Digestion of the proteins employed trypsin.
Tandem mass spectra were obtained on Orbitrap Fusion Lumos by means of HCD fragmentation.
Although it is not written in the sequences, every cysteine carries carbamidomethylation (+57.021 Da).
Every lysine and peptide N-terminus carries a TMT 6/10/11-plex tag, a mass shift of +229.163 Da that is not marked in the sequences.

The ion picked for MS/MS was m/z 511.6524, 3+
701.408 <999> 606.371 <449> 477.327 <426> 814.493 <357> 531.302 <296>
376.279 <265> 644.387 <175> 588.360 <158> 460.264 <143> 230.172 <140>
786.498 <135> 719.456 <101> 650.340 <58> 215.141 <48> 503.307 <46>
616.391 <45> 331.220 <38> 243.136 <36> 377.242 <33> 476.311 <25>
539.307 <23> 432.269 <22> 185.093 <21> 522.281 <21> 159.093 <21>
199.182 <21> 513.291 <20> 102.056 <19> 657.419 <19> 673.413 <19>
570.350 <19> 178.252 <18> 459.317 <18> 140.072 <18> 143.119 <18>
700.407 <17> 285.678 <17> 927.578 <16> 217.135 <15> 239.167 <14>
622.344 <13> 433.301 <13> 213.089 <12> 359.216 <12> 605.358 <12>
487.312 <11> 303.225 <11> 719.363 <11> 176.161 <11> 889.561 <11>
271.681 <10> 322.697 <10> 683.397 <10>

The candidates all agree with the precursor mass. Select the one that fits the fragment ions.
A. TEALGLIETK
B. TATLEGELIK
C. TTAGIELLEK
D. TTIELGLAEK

A: TEALGLIETK. Matches (b and y ions) = 13 for A, 4 for B, 6 for C and 3 for D.

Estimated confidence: 0.99
Fragment assignments:
m/z 102.06: imm E
m/z 215.14: IE-28 internal
m/z 230.17: cleaved tag
m/z 239.17: y2^2+
m/z 243.14: IE internal
m/z 303.23: a1
m/z 331.22: b1
m/z 376.28: y1
m/z 432.27: a2
m/z 459.32: y2-18
m/z 460.26: b2
m/z 477.33: y2
m/z 503.31: a3
m/z 513.29: b3-18
m/z 531.30: b3
m/z 588.36: y3-18
m/z 606.37: y3
m/z 616.39: a4
m/z 644.39: b4
m/z 673.41: a5
m/z 683.40: b5-18
m/z 701.41: b5
m/z 719.46: y4
m/z 786.50: a6
m/z 814.49: b6
m/z 889.56: y6
m/z 927.58: b7